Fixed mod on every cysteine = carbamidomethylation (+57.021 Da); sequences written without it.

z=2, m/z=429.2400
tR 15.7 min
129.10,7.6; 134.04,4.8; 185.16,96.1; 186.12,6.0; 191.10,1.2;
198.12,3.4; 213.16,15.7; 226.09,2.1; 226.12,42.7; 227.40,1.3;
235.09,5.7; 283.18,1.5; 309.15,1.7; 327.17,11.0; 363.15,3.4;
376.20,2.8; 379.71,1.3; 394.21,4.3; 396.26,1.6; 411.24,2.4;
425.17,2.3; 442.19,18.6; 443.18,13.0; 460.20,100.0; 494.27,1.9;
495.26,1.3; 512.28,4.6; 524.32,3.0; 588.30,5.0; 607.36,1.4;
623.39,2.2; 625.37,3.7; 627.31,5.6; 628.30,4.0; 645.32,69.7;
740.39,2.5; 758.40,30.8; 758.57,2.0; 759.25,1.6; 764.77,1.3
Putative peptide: VLGKPQTD - almost certain
Formula: C37H64N10O13
Monoisotopic mass: 856.4654 Da
Mass error: +0.0 ppm
Share of listed intensity explained: 91%
Cleavages seen: 7 of 7
Termini: one end was not made by the enzyme
Order not shown by the fragments: none
Fragment ions:
y(1) 134.04
y(2) 235.09
y(3) 363.15
y(4) 460.20
y(5) 588.30
y(6) 645.32
y(7) 758.40
y(7)^2 379.71
b(2) 213.16
b(6) 623.39
y(4)-H2O 442.19
y(4)-NH3 443.18
y(6)-H2O 627.31
y(6)-NH3 628.30
a(2) 185.16
GK internal 186.12
PQ-CO internal 198.12
PQ internal 226.12
GKP internal 283.18
PQT-H2O internal 309.15
PQT internal 327.17
LGKP internal 396.26
GKPQ internal 411.24

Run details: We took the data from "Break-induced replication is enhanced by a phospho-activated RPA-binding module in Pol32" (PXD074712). The study covers Escherichia coli and Saccharomyces cerevisiae. The study asks whether the Pol32 subunit of DNA polymerase delta contains a phosphorylation-regulated RPA-binding module that promotes break-induced replication. Recombinant Trx-Pol32 RBM fusion protein, expressed in E. coli, was phosphorylated in vitro by different TAP-tagged yeast kinases. Phosphorylation sites were then mapped by mass spectrometry. Sample conditions: material: recombinant Trx-Pol32 RBM (aa 248-264) fusion protein expressed in E. coli; treatment: in vitro kinase reaction with TAP-tagged Cdc5. Proteolysis: trypsin. Fragmentation by HCD; spectra measured on Orbitrap Exploris 480.